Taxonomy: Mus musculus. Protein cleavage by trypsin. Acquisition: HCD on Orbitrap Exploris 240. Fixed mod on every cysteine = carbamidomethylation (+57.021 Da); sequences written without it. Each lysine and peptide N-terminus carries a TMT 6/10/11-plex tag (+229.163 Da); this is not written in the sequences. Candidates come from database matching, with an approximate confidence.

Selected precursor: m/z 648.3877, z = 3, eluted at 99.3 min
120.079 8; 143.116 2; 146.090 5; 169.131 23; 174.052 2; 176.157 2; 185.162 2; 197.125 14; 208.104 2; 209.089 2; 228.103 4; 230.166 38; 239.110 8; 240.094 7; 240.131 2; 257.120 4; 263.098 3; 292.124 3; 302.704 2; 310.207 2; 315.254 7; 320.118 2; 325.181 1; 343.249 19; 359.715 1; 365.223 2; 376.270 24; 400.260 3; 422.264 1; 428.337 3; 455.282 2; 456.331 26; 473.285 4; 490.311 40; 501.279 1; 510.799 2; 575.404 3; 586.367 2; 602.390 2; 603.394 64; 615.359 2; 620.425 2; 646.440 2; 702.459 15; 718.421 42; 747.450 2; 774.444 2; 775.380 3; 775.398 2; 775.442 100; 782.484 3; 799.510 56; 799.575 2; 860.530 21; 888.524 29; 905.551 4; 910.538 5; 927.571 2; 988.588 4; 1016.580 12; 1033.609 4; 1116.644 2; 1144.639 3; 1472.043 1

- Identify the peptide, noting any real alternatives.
  LLFDGLQQPVLNK
Certainty: almost certain

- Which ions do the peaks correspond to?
  120.079 immonium F
169.131 internal PV-CO
197.125 internal PV
230.166 tag ion
257.120 internal QQ
263.098 internal FD
310.207 internal PVL
315.254 a1
320.118 internal FDG
325.181 internal QPV
343.249 b1
376.270 y1
400.260 y5(2+)
428.337 a2
456.331 b2
473.285 y2-NH3
490.311 y2
575.404 a3
586.367 y3-NH3
603.394 y3
702.459 y4
718.421 b4
747.450 a5
775.442 b5
782.484 y5-NH3
799.510 y5
860.530 a6
888.524 b6
910.538 y6-NH3
927.571 y6
988.588 a7
1016.580 b7
1116.644 a8
1144.639 b8

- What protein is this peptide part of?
  Sorting nexin-14 (Snx14, Q8BHY8), residues 920 to 932.

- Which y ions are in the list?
  y1, y2, y3, y4, y5 and y6.

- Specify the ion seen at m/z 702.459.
  m/z 702.459 is identified as y4, representing the last 4 residues (VLNK), charge 1+.

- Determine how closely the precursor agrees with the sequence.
  Expected m/z 648.3959; deviation -12.6 ppm.